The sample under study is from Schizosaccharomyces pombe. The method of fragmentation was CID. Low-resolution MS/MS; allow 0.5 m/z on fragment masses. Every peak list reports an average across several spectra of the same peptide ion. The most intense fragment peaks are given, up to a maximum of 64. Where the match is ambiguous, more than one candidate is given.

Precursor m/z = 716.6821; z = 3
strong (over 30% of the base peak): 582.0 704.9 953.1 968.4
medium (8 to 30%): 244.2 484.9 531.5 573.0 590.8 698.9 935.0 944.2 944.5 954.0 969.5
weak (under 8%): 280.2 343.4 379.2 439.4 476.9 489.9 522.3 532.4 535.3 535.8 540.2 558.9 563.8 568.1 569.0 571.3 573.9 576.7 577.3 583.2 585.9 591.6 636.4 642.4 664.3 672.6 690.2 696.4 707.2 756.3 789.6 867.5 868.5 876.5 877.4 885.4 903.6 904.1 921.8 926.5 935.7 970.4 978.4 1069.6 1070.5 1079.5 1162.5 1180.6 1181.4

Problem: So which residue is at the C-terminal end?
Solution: Lysine (K)

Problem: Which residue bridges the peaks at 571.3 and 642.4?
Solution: The gap is 71.1, which matches alanine (A), residue mass 71.0.

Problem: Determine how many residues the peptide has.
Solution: 21 residues in total.

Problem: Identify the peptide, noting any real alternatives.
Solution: {"AHAVPSQDATTTPDNANNVPK": "secure, 99%"}

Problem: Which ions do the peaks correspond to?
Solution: 244.2 (y2), 343.4 (y3), 571.3 (y5), 642.4 (y6), 756.3 (y7), 968.4 (y9), 484.9 (y9²⁺), 1069.6 (y10), 585.9 (y11²⁺), 636.4 (y12²⁺), 885.4 (y17²⁺), 935.0 (y18²⁺), 280.2 (b3), 379.2 (b4), 978.4 (b10), 489.9 (b10²⁺), 1079.5 (b11), 1180.6 (b12), 590.8 (b12²⁺), 903.6 (b18²⁺), 953.1 (b19²⁺), 531.5 (b11-H2O²⁺), 582.0 (b12-H2O²⁺), 944.2 (b19-H2O²⁺), 969.5 (y9+i), 1070.5 (y10+i), 1181.4 (b12+i)

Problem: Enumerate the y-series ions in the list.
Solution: y2, y3, y5, y6, y7, y9, y10, y11, y12, y17 and y18.

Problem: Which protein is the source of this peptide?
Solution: 5'-AMP-activated protein kinase subunit beta (amk2, P78789), residues 13 to 33.